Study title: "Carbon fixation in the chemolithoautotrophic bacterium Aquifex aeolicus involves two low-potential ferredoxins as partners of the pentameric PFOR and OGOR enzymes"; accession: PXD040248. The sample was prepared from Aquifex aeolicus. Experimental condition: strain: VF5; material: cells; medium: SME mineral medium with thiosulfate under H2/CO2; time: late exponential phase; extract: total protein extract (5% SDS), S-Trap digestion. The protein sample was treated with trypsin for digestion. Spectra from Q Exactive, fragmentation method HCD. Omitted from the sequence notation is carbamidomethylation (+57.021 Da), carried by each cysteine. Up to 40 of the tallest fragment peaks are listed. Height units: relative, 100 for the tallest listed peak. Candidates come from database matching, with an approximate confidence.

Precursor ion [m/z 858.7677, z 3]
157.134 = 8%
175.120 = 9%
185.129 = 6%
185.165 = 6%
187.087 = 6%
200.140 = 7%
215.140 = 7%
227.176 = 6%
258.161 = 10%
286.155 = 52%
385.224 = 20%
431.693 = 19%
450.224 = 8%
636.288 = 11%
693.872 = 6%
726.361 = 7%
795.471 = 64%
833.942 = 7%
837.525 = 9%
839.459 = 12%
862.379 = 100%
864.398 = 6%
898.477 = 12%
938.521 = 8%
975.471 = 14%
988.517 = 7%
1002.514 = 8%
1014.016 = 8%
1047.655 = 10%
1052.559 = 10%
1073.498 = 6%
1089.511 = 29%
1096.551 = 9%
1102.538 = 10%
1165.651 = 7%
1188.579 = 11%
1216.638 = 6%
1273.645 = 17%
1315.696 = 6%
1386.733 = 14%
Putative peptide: VWVYPLKEEELVNLPEGESSEK
Assignment confidence: 0.90
Alternative assignments: none in contention
Mods: none
Chemical formula: C117H180N26O39
Calculated mass: 2573.2901 Da
Backbone bonds with an ion: 10 of 21
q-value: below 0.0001
Protein match: AAA+ ATPase domain-containing protein (aq_291, O66642)
Residues: 382-403
Peaks accounted for: y8 = 862.38 | b2 = 286.16 | y10 = 1089.51 | b3 = 385.22 | y8 2+ = 431.69 | b10 = 1273.65 | b11 = 1386.73 | y9 = 975.47 | y6 = 636.29 | y11 = 1188.58 | a2 = 258.16 | y4 = 450.22 | y18 2+ = 1014.02 | b11 2+ = 693.87